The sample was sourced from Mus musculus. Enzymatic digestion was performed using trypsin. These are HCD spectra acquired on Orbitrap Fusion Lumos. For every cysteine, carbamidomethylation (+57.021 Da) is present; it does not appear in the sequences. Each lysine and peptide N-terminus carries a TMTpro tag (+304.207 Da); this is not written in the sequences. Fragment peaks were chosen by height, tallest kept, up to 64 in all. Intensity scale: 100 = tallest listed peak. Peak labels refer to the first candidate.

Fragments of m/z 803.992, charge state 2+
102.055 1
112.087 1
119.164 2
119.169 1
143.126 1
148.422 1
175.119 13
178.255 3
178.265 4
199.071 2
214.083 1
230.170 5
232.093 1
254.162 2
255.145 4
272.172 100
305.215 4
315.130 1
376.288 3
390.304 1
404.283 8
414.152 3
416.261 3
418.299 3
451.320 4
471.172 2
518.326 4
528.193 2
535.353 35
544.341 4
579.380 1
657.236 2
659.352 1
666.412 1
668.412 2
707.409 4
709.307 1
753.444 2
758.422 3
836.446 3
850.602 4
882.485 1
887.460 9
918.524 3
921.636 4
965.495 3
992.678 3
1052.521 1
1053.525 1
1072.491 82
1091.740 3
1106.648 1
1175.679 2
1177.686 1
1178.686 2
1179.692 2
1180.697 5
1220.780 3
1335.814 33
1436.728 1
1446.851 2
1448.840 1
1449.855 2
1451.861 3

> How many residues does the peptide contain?
Peptide length = 9 residues.

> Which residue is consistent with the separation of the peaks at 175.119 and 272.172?
Gap of 97.053 observed, consistent with residue mass 97.053 for proline (P).

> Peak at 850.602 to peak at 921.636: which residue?
Between the peaks lies a gap of 71.034, matching alanine (A), for which the residue mass is 71.037.

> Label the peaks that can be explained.
y1 +R = 175.119; y2 +P = 272.172; b1 +I = 418.299; b2 +K = 850.602; b3 +A = 921.636; b4 +A = 992.678; b5 +V = 1091.740; b6 +E = 1220.780; b7 +D = 1335.814; b7^2 = 668.412; y2-18 = 254.162; y2-17 = 255.145; a1 = 390.304; imm E = 102.055; imm R-17 = 112.087; whole tag = 305.215

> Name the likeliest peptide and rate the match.
IKAAVEDPR
Confidence: secure

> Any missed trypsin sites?
No cut occurred after K2, so the count is 1.